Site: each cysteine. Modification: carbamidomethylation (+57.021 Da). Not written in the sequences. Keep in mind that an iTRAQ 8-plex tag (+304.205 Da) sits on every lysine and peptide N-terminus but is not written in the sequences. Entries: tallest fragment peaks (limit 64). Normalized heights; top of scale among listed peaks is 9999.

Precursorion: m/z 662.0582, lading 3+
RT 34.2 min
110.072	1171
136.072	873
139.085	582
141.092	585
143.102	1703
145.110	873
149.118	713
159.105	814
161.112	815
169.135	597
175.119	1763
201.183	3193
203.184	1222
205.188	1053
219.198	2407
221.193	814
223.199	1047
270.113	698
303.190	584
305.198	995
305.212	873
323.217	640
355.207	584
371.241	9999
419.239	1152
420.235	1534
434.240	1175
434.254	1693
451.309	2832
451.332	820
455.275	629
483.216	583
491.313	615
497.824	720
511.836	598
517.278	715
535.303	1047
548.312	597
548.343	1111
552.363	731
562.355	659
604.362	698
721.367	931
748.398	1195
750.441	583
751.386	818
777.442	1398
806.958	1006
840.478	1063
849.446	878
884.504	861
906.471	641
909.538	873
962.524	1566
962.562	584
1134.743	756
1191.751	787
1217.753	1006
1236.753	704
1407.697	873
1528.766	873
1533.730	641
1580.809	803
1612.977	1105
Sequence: DKGILTVYDPVR
Estimated confidence: confident
Formula: C76[13C]14H150N22[15N]2O25 | Calculated monoisotopic mass: 1983.1614 Da | Precursor error: -4.4 ppm | Bonds covered: 6 of 11 | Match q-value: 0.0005 | From protein: Lysosome-associated membrane glycoprotein 2 (LAMP2, A0ABI7VVB5) | Protein positions: 189-200
Assigned peaks:
110.072	1171 "n/a"
136.072	873 "n/a"
139.085	582 "n/a"
141.092	585 "n/a"
143.102	1703 "n/a"
145.110	873 "n/a"
149.118	713 "n/a"
159.105	814 "n/a"
161.112	815 "n/a"
169.135	597 "n/a"
175.119	1763 "y1"
201.183	3193 "n/a"
203.184	1222 "n/a"
205.188	1053 "n/a"
219.198	2407 "n/a"
221.193	814 "n/a"
223.199	1047 "n/a"
270.113	698 "n/a"
303.190	584 "n/a"
305.198	995 "n/a"
305.212	873 "tag ion"
323.217	640 "n/a"
355.207	584 "n/a"
371.241	9999 "y3"
419.239	1152 "n/a"
420.235	1534 "b1"
434.240	1175 "n/a"
434.254	1693 "n/a"
451.309	2832 "n/a"
451.332	820 "n/a"
455.275	629 "n/a"
483.216	583 "n/a"
491.313	615 "n/a"
497.824	720 "n/a"
511.836	598 "b4^2"
517.278	715 "n/a"
535.303	1047 "n/a"
548.312	597 "n/a"
548.343	1111 "n/a"
552.363	731 "n/a"
562.355	659 "n/a"
604.362	698 "n/a"
721.367	931 "n/a"
748.398	1195 "y6"
750.441	583 "n/a"
751.386	818 "n/a"
777.442	1398 "n/a"
806.958	1006 "n/a"
840.478	1063 "n/a"
849.446	878 "y7"
884.504	861 "n/a"
906.471	641 "n/a"
909.538	873 "n/a"
962.524	1566 "y8"
962.562	584 "n/a"
1134.743	756 "n/a"
1191.751	787 "n/a"
1217.753	1006 "n/a"
1236.753	704 "b6"
1407.697	873 "n/a"
1528.766	873 "n/a"
1533.730	641 "n/a"
1580.809	803 "n/a"
1612.977	1105 "n/a"

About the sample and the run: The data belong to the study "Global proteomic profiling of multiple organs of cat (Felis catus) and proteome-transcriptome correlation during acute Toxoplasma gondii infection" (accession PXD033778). The sample is from Felis catus. Peptides were produced with trypsin as the protease. Source instrument: TripleTOF 5600.